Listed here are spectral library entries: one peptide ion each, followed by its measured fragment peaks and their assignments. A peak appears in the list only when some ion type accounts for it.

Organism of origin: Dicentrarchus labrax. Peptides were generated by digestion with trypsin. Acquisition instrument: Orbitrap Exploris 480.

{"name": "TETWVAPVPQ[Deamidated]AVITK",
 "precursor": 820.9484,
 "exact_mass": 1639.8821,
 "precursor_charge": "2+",
 "masses": [129.10, 130.09, 147.11, 159.09, 231.10, 248.16, 314.13, 332.15, 387.20, 397.21, 500.21, 593.33, 599.28, 757.45, 953.57, 1024.60, 1123.67],
 "heights": [83, 17, 30, 35, 30, 20, 26, 33, 16, 18, 24, 18, 16, 62, 100, 92, 36],
 "assignment": ["y1-H2O", "y1-NH3", "y1", "immonium W", "b2", "y2", "b3-H2O", "b3", "internal-TWV", "internal-VPQ[Deamidated]A", "b4-H2O", "internal-PVPQ[Deamidated]AV", "b5-H2O", "y7", "y9", "y10", "y11"]}
Match confidence: 90%

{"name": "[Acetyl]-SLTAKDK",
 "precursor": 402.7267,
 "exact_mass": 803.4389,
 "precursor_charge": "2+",
 "masses": [129.10, 130.05, 130.09, 147.11, 200.14, 215.14, 225.12, 243.13, 244.13, 262.14, 281.66, 315.17, 326.17, 329.20, 338.21, 344.18, 372.22, 390.23, 393.72, 416.21, 461.27, 544.31, 562.32, 658.34, 675.40],
 "heights": [43, 13, 11, 13, 8, 8, 34, 8, 6, 22, 11, 6, 7, 6, 26, 4, 6, 18, 11, 14, 45, 9, 100, 6, 18],
 "assignment": ["y1-H2O", "b1", "y1-NH3", "y1", "internal-AK", "a2", "b2-H2O", "b2", "y2-H2O", "y2", "y5++", "internal-AKD", "b3-H2O", "y6-H2O++", "y6++", "b3", "y3-H2O", "y3", "precursor-H2O++", "internal-TAKD", "y4", "y5-H2O", "y5", "b6", "y6"]}
Match confidence: 90%

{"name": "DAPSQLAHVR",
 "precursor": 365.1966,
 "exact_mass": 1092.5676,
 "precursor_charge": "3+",
 "masses": [159.08, 175.12, 187.07, 303.18, 405.73, 411.25, 454.26, 482.28, 595.37, 723.43, 810.46],
 "heights": [100, 61, 28, 57, 26, 23, 21, 35, 41, 19, 37],
 "assignment": ["a2", "y1", "b2", "y8+++", "y7++", "y3", "y8++", "y4", "y5", "y6", "y7"]}
Match confidence: 99%

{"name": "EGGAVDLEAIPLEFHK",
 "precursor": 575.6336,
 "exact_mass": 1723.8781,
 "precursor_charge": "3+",
 "masses": [120.08, 129.10, 147.11, 159.08, 169.06, 201.12, 229.12, 243.13, 284.17, 297.12, 358.16, 385.71, 396.19, 429.20, 431.24, 511.21, 560.28, 624.31, 642.32, 673.37, 752.41, 770.42, 883.51, 954.54],
 "heights": [48, 27, 16, 9, 8, 29, 16, 9, 12, 21, 16, 23, 10, 17, 10, 12, 9, 19, 10, 9, 10, 100, 10, 12],
 "assignment": ["immonium F", "y1-H2O", "y1", "a2", "b2-H2O", "internal-DL-CO", "internal-DL", "internal-LE", "y2", "b4-H2O", "internal-DLE", "y6++", "b5-H2O", "internal-DLEA", "y3", "b6-H2O", "y4", "internal-PLEFH", "b7", "y5", "y6-H2O", "y6", "y7", "y8"]}
Match confidence: 99%

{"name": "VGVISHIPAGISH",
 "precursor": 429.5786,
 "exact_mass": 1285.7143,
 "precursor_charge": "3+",
 "masses": [129.10, 156.08, 157.10, 225.10, 243.11, 291.16, 338.18, 581.30, 594.33, 694.39],
 "heights": [62, 64, 27, 41, 56, 27, 40, 100, 17, 20],
 "assignment": ["a2", "y1", "b2", "y2-H2O", "y2", "y6++", "y3-H2O", "y6", "y12++", "y7"]}
Match confidence: 99%